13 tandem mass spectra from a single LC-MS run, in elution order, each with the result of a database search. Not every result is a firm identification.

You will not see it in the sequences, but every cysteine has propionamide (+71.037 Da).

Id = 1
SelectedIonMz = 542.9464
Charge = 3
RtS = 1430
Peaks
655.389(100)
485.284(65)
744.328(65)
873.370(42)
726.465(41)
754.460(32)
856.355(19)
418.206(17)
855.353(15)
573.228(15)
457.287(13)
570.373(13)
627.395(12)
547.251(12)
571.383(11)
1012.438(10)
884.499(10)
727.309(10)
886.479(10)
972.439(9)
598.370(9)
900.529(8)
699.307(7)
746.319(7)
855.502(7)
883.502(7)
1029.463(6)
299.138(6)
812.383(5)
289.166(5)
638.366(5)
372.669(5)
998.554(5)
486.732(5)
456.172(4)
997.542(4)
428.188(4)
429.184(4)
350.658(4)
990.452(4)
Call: RLSQIGVENT(-18.01)EENR (fairly confident)
Cleavages seen: 9 of 13 | Neutral mass: 1625.817 Da
Peak assignments: 289.166 -> y2; 372.669 -> y6++; 418.206 -> y3; 428.188 -> y7-H2O++; 456.172 -> int(ENT(-18.01)E); 457.287 -> a4; 485.284 -> b4; 547.251 -> y4; 570.373 -> a5; 598.370 -> b5; 627.395 -> a6; 638.366 -> b6-NH3; 655.389 -> b6; 726.465 -> a7; 727.309 -> y6-NH3; 744.328 -> y6; 754.460 -> b7; 855.353 -> y7-H2O; 855.502 -> a8; 856.355 -> y7-NH3; 873.370 -> y7; 883.502 -> b8; 972.439 -> y8; 997.542 -> b9; 998.554 -> b9 iso1; 1012.438 -> y9-NH3; 1029.463 -> y9

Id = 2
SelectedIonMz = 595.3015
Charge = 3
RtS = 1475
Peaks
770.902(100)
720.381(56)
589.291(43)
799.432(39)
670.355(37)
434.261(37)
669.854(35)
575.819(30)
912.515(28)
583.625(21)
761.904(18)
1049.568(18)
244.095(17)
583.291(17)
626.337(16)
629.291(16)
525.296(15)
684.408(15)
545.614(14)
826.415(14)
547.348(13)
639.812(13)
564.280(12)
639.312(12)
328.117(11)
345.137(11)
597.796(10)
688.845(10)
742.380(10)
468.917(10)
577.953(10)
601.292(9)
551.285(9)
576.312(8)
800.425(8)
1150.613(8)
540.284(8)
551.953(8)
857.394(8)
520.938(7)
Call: DQTTSTTHIN(+0.98)HISTVK (confident)
Cleavages seen: 11 of 15 | Neutral mass: 1782.883 Da
Peak assignments: 244.095 -> b2; 328.117 -> b3-NH3; 345.137 -> b3; 434.261 -> y4; 525.296 -> y9++; 547.348 -> y5; 575.819 -> y10++; 589.291 -> parent-H2O+++; 626.337 -> y11++; 669.854 -> y12++; 670.355 -> y12++ iso1; 684.408 -> y6; 720.381 -> y13++; 761.904 -> y14-H2O++; 770.902 -> y14++; 799.432 -> y7; 826.415 -> y15-NH3++; 912.515 -> y8; 1049.568 -> y9; 1150.613 -> y10

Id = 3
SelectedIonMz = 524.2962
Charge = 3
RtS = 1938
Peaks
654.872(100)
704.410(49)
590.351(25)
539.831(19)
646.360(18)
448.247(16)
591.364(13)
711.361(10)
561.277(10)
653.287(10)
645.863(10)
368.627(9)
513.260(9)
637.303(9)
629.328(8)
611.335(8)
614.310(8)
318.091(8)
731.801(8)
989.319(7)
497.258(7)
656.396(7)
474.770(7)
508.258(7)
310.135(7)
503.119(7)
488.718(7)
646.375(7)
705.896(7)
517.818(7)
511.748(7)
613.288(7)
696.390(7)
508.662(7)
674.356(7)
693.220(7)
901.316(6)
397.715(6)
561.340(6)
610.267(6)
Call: YVETPR(+28.03)VHISSVR (fairly confident)
Cleavages seen: 6 of 12 | Neutral mass: 1569.867 Da
Peak assignments: 448.247 -> y4; 497.258 -> b8-NH3++; 539.831 -> y9++; 561.340 -> y5; 590.351 -> y10++; 645.863 -> y11-H2O++; 646.360 -> y11-NH3++; 654.872 -> y11++; 704.410 -> y12++

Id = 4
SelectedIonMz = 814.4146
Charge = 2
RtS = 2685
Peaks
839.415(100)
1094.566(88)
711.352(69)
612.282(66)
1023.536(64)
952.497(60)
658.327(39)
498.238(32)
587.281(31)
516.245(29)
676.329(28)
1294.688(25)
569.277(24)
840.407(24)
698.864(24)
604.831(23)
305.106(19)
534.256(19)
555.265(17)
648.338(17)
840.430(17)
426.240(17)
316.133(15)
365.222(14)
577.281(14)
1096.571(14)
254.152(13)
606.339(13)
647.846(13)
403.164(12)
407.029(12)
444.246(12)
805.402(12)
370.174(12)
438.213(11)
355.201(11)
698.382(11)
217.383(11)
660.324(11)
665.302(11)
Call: TMTSLAALQVGGHGER (confident)
Cleavages seen: 10 of 15 | Neutral mass: 1626.815 Da
Peak assignments: 316.133 -> b3-H2O; 403.164 -> b4-H2O; 498.238 -> y4; 516.245 -> b5-H2O; 534.256 -> b5; 555.265 -> y5; 587.281 -> b6-H2O; 612.282 -> y6; 647.846 -> y13++; 648.338 -> a7; 658.327 -> b7-H2O; 676.329 -> b7; 698.382 -> y14++; 711.352 -> y7; 805.402 -> parent-H2O++; 839.415 -> y8; 952.497 -> y9; 1023.536 -> y10; 1094.566 -> y11; 1294.688 -> y13

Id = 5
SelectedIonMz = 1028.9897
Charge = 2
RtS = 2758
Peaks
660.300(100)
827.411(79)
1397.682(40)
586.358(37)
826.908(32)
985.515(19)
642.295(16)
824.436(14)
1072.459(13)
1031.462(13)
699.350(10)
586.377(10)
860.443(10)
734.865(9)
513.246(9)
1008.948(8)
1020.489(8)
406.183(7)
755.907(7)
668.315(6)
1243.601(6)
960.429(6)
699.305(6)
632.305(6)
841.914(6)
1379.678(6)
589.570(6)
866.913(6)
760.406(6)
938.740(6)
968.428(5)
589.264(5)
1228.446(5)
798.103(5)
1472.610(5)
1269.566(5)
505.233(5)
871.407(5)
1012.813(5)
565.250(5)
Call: FGAEPSAPGGGGSPGACPALGTK (fairly confident)
Cleavages seen: 8 of 22 | Neutral mass: 2055.965 Da
Peak assignments: 586.358 -> y6; 589.264 -> b6; 632.305 -> a7; 642.295 -> b7-H2O; 660.300 -> b7; 699.350 -> y16++; 734.865 -> y17++; 760.406 -> y7; 826.908 -> y19++; 871.407 -> b10; 985.515 -> y10; 1020.489 -> parent-NH3++; 1072.459 -> b13; 1243.601 -> y14; 1379.678 -> y16-H2O; 1397.682 -> y16

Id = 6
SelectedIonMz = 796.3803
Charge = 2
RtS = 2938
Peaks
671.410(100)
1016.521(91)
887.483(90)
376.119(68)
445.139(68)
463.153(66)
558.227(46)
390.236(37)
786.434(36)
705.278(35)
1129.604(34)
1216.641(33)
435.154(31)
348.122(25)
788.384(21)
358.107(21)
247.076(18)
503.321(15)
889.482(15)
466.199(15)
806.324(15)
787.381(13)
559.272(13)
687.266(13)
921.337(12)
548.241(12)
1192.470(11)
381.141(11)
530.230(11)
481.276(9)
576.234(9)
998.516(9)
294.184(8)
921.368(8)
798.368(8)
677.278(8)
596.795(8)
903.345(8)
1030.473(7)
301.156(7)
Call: (+27.99)-MSESLETDPAITAAK (fairly confident)
Cleavages seen: 9 of 14 | Neutral mass: 1590.746 Da
Peak assignments: 247.076 -> b2; 348.122 -> a3; 358.107 -> b3-H2O; 376.119 -> b3; 390.236 -> y4; 435.154 -> a4; 445.139 -> b4-H2O; 463.153 -> b4; 503.321 -> y5; 548.241 -> a5; 558.227 -> b5-H2O; 576.234 -> b5; 671.410 -> y7; 677.278 -> a6; 687.266 -> b6-H2O; 705.278 -> b6; 786.434 -> y8; 787.381 -> parent-H2O++; 806.324 -> b7; 887.483 -> y9; 903.345 -> b8-H2O; 921.337 -> b8; 998.516 -> y10-H2O; 1016.521 -> y10; 1129.604 -> y11; 1216.641 -> y12

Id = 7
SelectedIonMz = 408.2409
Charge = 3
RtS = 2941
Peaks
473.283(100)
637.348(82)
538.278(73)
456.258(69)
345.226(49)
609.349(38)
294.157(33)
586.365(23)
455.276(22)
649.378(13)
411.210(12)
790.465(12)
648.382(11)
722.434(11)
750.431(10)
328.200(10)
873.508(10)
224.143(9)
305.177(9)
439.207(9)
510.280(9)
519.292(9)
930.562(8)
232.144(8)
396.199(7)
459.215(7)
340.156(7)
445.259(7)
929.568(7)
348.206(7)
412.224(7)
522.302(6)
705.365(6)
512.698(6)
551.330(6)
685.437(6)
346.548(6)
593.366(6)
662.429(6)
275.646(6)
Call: VGHPFVIQLGR (confident)
Cleavages seen: 6 of 10 | Neutral mass: 1221.701 Da
Peak assignments: 232.144 -> y2; 294.157 -> b3; 328.200 -> y3-NH3; 345.226 -> y3; 439.207 -> int(GHPF); 455.276 -> y4-H2O; 456.258 -> y4-NH3; 473.283 -> y4; 510.280 -> a5; 538.278 -> b5; 586.365 -> y5; 609.349 -> a6; 637.348 -> b6; 685.437 -> y6; 722.434 -> a7; 750.431 -> b7

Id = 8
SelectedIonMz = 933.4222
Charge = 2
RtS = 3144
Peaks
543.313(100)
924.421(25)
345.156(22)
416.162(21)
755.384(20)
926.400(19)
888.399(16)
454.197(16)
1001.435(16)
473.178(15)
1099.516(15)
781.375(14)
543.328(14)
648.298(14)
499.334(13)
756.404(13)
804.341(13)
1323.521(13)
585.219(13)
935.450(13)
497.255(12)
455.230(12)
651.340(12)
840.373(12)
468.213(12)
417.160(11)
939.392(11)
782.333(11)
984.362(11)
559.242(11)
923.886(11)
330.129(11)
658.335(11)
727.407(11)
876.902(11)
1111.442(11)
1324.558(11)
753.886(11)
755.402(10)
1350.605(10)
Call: (+26.02)-M(+15.99)NGALDHSDQPDPDAIK (tentative)
Neutral mass: 1864.830 Da
Peak assignments: 416.162 -> b4; 543.313 -> y5; 658.335 -> y6; 755.402 -> y7; 781.375 -> y15-NH3++; 924.421 -> parent-H2O++; 1111.442 -> b10; 1323.521 -> b12

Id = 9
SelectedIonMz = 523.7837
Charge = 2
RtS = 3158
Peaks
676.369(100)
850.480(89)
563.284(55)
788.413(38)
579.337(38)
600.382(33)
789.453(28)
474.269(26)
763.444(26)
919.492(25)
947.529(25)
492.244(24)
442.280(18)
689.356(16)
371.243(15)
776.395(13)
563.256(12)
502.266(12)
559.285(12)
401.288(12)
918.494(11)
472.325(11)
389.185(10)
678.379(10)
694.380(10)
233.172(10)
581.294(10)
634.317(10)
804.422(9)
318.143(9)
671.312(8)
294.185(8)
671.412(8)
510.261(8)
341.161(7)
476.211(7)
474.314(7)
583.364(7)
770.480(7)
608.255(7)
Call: unassigned
Neutral mass: 1045.553 Da

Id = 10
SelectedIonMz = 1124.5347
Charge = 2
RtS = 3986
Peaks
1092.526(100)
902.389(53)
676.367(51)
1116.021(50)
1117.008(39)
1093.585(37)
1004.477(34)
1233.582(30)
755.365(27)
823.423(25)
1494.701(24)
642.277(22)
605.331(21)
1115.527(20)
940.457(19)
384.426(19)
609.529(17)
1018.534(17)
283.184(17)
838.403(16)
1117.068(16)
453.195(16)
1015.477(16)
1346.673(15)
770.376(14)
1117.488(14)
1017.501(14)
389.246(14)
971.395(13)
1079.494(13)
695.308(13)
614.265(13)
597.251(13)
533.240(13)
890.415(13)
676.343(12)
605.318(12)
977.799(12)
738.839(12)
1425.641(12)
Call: (+27.99)-LDETGNLMISEGHFASETIR (doubtful)
Neutral mass: 2247.055 Da
Peak assignments: 389.246 -> y3; 605.331 -> y5; 676.367 -> y6; 823.423 -> y7; 902.389 -> b8; 1015.477 -> b9; 1017.501 -> y9; 1115.527 -> parent-H2O++; 1116.021 -> parent-NH3++; 1233.582 -> y11; 1346.673 -> y12; 1425.641 -> b13

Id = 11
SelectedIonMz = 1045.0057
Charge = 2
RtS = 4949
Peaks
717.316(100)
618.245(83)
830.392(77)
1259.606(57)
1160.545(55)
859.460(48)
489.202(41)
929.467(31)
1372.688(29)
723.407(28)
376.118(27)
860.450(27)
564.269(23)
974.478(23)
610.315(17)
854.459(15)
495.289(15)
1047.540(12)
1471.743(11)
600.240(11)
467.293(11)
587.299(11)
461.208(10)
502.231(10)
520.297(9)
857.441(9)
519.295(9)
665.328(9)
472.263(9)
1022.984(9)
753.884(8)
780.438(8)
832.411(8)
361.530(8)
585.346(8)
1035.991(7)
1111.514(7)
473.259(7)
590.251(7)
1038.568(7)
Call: (+27.99)-SMEIEVLVDADPVVDSSQK (fairly confident)
Cleavages seen: 9 of 18 | Neutral mass: 2087.997 Da
Peak assignments: 376.118 -> b3; 461.208 -> a4; 489.202 -> b4; 564.269 -> y5; 590.251 -> a5; 600.240 -> b5-H2O; 618.245 -> b5; 717.316 -> b6; 830.392 -> b7; 857.441 -> y16++; 859.460 -> y8; 929.467 -> b8; 974.478 -> y9; 1035.991 -> parent-H2O++; 1160.545 -> y11; 1259.606 -> y12; 1372.688 -> y13; 1471.743 -> y14

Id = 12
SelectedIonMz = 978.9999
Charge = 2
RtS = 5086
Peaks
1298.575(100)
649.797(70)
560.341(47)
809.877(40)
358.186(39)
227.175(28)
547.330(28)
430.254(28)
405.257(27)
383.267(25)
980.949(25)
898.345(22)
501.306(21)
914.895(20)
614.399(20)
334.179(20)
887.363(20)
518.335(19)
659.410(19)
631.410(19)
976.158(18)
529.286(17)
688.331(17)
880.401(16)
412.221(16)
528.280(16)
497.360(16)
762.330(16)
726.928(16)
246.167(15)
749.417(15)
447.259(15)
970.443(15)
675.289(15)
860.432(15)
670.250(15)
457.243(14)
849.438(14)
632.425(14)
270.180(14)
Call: none found
Neutral mass: 1955.985 Da

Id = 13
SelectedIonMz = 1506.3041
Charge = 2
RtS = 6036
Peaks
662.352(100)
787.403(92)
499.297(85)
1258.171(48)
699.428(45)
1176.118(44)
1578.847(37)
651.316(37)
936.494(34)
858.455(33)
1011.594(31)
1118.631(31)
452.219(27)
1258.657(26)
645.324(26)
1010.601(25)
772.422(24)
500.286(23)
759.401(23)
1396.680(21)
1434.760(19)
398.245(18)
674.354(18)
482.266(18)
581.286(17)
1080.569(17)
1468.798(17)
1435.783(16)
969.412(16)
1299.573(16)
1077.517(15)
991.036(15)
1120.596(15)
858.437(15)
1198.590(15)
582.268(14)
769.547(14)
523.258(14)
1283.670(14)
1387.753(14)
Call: ASNLIYPIFVTDVPDDIQPITSLPGVAR (leaning)
Neutral mass: 3010.594 Da
Peak assignments: 482.266 -> b5-NH3; 499.297 -> b5; 645.324 -> b6-NH3; 662.352 -> b6; 699.428 -> y7; 759.401 -> b7; 1010.601 -> y10; 1118.631 -> b10; 1578.847 -> y15

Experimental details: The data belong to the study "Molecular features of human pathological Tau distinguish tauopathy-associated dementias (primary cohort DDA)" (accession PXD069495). The material is from Homo sapiens. Sample conditions: material: cerebral cortex; clinical group: chronic traumatic encephalopathy; extract: sarkosyl-insoluble fraction. The digestion used trypsin. Tandem mass spectra were obtained on timsTOF Pro.